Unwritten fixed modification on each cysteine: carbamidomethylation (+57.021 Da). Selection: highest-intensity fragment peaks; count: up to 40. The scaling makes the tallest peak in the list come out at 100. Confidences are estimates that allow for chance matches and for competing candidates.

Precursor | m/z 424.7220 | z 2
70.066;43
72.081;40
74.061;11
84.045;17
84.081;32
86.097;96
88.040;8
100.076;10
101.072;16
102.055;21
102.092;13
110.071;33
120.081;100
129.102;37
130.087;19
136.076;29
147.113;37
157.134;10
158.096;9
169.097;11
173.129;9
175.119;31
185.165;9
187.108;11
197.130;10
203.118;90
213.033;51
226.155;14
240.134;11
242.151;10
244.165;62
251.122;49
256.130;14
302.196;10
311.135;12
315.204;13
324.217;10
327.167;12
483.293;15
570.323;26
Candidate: FMSPAAPK
Estimated probability: 0.99
Other possibilities: none close
Mods: none
Intensity explained: 47%
Backbone bonds with an ion: 5 of 7
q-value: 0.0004
Measured neutral mass: 847.429 Da
Fragment matches: 147.113: y1, 244.165: y2, 315.204: y3, 483.293: y5, 242.151: y5²⁺, 570.323: y6, 129.102: y1-H2O, 130.087: y1-NH3, 226.155: y2-H2O, 251.122: a2, 240.134: internal PAA, 256.130: internal SPA, 327.167: internal SPAA, 70.066: Imm-P, 84.081: Imm-K-NH3, 120.081: Imm-F

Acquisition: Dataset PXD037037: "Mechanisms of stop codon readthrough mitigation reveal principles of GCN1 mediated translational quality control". The study's record names Caenorhabditis elegans and Homo sapiens. Peptides were generated by digestion with trypsin. Spectra were recorded on Q Exactive HF using HCD fragmentation.